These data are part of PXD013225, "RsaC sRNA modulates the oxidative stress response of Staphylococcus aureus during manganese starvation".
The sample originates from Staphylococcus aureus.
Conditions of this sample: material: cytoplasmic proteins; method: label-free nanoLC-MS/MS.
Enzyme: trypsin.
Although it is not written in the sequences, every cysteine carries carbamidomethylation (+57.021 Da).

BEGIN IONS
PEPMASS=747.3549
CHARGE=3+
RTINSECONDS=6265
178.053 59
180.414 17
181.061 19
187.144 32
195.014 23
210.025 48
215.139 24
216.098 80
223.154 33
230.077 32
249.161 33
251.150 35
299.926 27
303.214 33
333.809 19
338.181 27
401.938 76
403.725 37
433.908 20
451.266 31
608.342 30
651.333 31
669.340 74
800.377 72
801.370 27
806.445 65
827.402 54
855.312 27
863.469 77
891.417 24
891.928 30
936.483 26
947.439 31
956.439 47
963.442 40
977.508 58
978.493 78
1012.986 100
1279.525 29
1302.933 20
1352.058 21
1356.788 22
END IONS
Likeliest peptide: VTHISMMYNDANGPTYQAVK (probable, 90%)
Mods: none | Formula: C97H150N26O31S2 | Monoisotopic mass: 2239.0402 Da | Explained intensity: 32% | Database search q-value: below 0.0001 | Measured neutral mass: 2239.043 Da
Annotation: y5+ 608.342, y7+ 806.445, y7++ 403.725, y8+ 863.469, y9+ 977.508, b3+ 338.181, b4+ 451.266, b6+ 669.340, b7+ 800.377, b8+ 963.442, b6-H2O+ 651.333